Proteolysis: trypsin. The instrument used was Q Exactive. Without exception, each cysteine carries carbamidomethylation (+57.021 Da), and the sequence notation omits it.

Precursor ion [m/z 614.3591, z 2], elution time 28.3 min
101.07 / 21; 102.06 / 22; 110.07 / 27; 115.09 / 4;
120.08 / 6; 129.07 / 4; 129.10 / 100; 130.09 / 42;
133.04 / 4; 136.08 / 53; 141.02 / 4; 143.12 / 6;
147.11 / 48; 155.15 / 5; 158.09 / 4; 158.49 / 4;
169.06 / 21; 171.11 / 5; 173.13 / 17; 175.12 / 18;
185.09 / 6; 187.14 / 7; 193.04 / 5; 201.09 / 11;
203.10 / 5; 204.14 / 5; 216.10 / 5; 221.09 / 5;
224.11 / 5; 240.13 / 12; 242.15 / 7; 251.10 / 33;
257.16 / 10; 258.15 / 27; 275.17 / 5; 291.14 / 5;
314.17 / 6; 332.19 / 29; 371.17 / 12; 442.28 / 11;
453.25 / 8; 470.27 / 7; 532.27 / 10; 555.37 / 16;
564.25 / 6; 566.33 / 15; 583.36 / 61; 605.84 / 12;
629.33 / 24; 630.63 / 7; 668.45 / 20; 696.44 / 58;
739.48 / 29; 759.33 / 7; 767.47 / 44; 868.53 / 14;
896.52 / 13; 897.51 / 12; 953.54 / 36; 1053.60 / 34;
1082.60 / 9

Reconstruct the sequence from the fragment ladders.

The uncharged mass of the precursor at m/z 614.3591 (2+) is 1226.704 Da.

y ladder, starting at 19.018 for water plus a proton, read from the C-terminus:
y1 147.11: +128.09 = K
y2 275.17: +128.06 = Q
y3 332.19: +57.02 = G
y5 532.27: +200.08 = a gap that fits A + E (order open)
End of the y ladder to MH+: 695.44 = a gap (residues unknown)

b-ion ladder, read starting at the N-terminus, from a single proton (1.007):
b? 470.27: +469.26 = a gap (residues unknown)
b? 583.36: +113.09 = L/I
b? 696.44: +113.08 = L/I
b? 767.47: +71.03 = A
b? 896.52: +129.05 = E
b? 953.54: +57.02 = G
What is left from the last b ion to MH+ less water: 256.16 = a gap that fits K + Q (order open)

What the steps support is [469.26 Da]LLAEGQK; they leave the rest open. Leu and Ile weigh the same, so both are written L.

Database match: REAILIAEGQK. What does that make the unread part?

REAI accounts for the 469.26 gap (calc. 469.265).
Peptide mass: 1226.698 Da (calculated).

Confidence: almost certain
Marked peaks:
m/z 147.11: y(1)
m/z 275.17: y(2)
m/z 332.19: y(3)
m/z 532.27: y(5)
m/z 470.27: b(4)
m/z 583.36: b(5)
m/z 696.44: b(6)
m/z 767.47: b(7)
m/z 896.52: b(8)
m/z 953.54: b(9)
m/z 129.10: y(1)-H2O
m/z 130.09: y(1)-NH3
m/z 257.16: y(2)-H2O
m/z 258.15: y(2)-NH3
m/z 314.17: y(6)-H2O²⁺
m/z 1053.60: y(10)-H2O
m/z 453.25: b(4)-NH3
m/z 566.33: b(5)-NH3
m/z 442.28: a(4)
m/z 555.37: a(5)
m/z 668.45: a(6)
m/z 739.48: a(7)
m/z 605.84: parent-NH3²⁺
m/z 201.09: internal EA
m/z 101.07: Imm-Q
m/z 102.06: Imm-E